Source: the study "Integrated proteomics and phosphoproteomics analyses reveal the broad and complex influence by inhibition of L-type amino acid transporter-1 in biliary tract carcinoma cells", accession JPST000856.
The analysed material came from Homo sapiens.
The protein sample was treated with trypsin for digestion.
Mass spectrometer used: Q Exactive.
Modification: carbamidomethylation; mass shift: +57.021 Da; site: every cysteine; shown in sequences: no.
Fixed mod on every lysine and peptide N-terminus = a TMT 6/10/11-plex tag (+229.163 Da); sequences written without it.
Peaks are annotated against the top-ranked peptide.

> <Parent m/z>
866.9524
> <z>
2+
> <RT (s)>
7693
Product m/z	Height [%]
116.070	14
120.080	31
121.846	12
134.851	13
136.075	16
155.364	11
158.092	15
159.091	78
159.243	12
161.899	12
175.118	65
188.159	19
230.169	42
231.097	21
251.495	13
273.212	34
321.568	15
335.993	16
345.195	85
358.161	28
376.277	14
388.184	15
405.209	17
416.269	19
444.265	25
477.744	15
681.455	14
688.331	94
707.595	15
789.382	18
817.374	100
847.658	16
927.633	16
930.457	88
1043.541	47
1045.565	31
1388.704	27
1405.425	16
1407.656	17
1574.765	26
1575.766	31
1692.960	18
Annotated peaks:
* 175.118 = y1
* 405.209 = y3
* 1045.565 = y8
* 1388.704 = y11
* 345.195 = b1
* 444.265 = b2
* 688.331 = b4
* 817.374 = b5
* 930.457 = b6
* 1043.541 = b7
* 158.092 = y1-NH3
* 388.184 = y3-NH3
* 416.269 = a2
* 789.382 = a5
* 231.097 = internal-TE
* 358.161 = internal-DEI
* 159.091 = imm(W)
* 230.169 = tag ion
Possible sequences:
1. DVEDEILWVTER (prob. 0.99)
PTMs: only the fixed ones; Elemental formula: C74[13C]4H122N17[15N]O26; Calculated mass: 1731.8882 Da; Backbone bonds with an ion: 8 of 11; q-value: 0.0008; Source protein: Spectrin beta chain, non-erythrocytic 2 (SPTBN2, O15020); Neutral mass: 1731.890 Da; Stretches of unproven order: E3-D4, W8-V9, T10-E11